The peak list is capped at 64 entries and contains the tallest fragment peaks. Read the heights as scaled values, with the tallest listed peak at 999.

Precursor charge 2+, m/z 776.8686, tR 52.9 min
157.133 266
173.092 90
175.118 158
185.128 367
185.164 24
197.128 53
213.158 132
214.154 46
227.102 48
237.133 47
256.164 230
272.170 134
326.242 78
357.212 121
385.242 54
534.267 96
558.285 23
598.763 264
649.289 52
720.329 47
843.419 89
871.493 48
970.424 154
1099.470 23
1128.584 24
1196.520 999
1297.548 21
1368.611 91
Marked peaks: [(175.118, "y1 +R"), (534.267, "y4 +MLD"), (649.289, "y5 +D"), (720.329, "y6 +A"), (970.424, "y8 +SY"), (1099.470, "y9 +E"), (1196.520, "y10 +P"), (598.763, "y10++"), (1368.611, "y12 +AT"), (185.128, "b2 +AI"), (256.164, "b3 +A"), (357.212, "b4 +T"), (157.133, "a2"), (173.092, "int AT"), (227.102, "int PE")]
Best candidate: AIATPESYADMLDR
Certainty: 0.80
Other candidates: AIATPESYADMIDR (prob. 0.20)
The sequence fits with Ile and with Leu.
Neutral mass: 1551.723 Da

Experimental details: Sample conditions: organism: Homo sapiens; material: dental calculus (ancient). The peptides come from proteins digested with trypsin. The peptides were measured on Q Exactive HF.